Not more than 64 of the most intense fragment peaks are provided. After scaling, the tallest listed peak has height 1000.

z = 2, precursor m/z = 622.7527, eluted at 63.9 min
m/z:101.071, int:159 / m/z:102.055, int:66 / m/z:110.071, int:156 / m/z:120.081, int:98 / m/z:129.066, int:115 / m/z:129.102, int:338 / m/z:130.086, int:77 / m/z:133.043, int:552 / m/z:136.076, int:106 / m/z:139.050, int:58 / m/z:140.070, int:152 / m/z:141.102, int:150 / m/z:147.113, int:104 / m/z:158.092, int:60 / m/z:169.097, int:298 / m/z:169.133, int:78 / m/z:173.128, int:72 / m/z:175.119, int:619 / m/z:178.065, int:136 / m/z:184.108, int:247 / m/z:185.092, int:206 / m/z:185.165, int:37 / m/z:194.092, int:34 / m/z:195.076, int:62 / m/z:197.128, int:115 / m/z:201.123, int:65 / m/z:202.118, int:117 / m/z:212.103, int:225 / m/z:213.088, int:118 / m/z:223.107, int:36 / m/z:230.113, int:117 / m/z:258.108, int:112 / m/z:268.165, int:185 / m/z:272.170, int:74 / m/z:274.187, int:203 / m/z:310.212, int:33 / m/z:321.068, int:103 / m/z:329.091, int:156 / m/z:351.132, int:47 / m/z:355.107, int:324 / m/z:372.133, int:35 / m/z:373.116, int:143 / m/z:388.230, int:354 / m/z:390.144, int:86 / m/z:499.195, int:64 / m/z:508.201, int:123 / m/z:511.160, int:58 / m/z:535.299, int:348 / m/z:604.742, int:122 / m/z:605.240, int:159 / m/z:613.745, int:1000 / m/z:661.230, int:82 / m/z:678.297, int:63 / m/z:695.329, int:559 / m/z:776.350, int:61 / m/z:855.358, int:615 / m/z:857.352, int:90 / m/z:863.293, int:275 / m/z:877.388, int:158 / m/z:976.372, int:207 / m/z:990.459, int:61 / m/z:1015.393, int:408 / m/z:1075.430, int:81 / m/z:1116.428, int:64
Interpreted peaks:
ion	m/z
y(1) +R	175.119
y(2) +V	274.187
y(3) +N	388.230
y(4) +F	535.299
y(5) +C(cam)	695.329
y(6) +C(cam)	855.358
y(7) +C(cam)	1015.393
y(7)^2+	508.201
y(8) +T	1116.428
b(2) +QT	230.113
b(3) +C(cam)	390.144
y(1)-NH3	158.092
y(5)-NH3	678.297
b(2)-H2O	212.103
b(2)-NH3	213.088
b(3)-H2O	372.133
b(3)-NH3	373.116
a(1)	101.071
a(2)	202.118
precursor-H2O^2+	613.745
internal C(cam)C(cam)	321.068
imm. F	120.081
imm. C(cam)	133.043
Top hit: QTC(cam)C(cam)C(cam)FNVR
Certainty: 99%
Other possibilities: none found
Chemical formula: C48H77N17O16S3 | Mass error: +1.0 ppm | Intensity explained: 55% | Measured neutral mass: 1243.491 Da | Order not shown by the fragments: none

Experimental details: The analysed material came from Homo sapiens. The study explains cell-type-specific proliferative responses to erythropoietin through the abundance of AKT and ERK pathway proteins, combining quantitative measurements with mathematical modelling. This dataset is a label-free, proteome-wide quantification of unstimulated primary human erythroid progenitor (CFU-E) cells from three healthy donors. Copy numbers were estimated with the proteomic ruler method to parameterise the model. The sample: strain: primary erythroid progenitor (CFU-E) cells; material: whole cell lysate; clinical group: healthy donor; treatment: unstimulated, growth factor deprived; method: label-free LC-MS/MS, Q Exactive. The proteins were cleaved with trypsin. These are HCD spectra.